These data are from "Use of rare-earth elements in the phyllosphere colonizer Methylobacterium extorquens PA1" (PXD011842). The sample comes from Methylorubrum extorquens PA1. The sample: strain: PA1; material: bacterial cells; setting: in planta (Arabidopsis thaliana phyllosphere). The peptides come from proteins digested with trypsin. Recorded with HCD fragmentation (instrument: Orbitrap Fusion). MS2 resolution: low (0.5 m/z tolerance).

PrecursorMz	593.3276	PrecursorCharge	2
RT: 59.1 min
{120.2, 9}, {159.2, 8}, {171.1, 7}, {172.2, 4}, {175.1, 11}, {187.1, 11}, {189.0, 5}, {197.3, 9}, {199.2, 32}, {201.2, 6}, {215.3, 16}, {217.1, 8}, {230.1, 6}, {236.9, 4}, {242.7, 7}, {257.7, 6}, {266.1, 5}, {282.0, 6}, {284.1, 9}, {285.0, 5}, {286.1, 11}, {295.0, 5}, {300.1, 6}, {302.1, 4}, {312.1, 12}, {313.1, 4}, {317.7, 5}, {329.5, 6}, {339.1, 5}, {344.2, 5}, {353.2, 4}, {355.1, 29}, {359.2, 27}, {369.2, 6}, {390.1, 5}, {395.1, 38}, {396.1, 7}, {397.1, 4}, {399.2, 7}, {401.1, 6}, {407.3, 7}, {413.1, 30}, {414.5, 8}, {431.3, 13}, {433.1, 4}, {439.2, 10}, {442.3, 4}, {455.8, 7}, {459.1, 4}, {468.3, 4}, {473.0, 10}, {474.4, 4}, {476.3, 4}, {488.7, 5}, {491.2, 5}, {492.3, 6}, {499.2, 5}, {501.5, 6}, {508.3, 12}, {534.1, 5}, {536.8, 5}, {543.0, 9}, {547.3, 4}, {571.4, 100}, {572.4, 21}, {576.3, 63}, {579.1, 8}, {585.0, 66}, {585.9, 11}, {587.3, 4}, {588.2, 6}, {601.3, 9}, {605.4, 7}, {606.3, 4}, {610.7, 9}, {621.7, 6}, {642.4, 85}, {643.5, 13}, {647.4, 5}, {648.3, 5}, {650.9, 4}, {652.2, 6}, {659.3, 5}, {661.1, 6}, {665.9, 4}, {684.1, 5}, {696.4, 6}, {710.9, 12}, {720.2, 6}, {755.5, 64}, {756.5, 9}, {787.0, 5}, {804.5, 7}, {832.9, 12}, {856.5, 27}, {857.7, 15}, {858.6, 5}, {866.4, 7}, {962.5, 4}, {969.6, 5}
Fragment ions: 175.1 (y1), 359.2 (y3), 474.4 (y4), 571.4 (y5), 642.4 (y6), 755.5 (y7), 856.5 (y8), 969.6 (y9), 217.1 (b2), 431.3 (b4), 199.2 (b2-H2O), 312.1 (b3-H2O), 189.0 (a2), 572.4 (y5 isotope), 643.5 (y6 isotope), 756.5 (y7 isotope)
Shortlist:
  ESLTLAPDLAR (secure)
Elemental formula: C51H88N14O18; Calculated mass: 1184.6401 Da; Precursor mass error: +0.5 ppm; Intensity explained: 37%; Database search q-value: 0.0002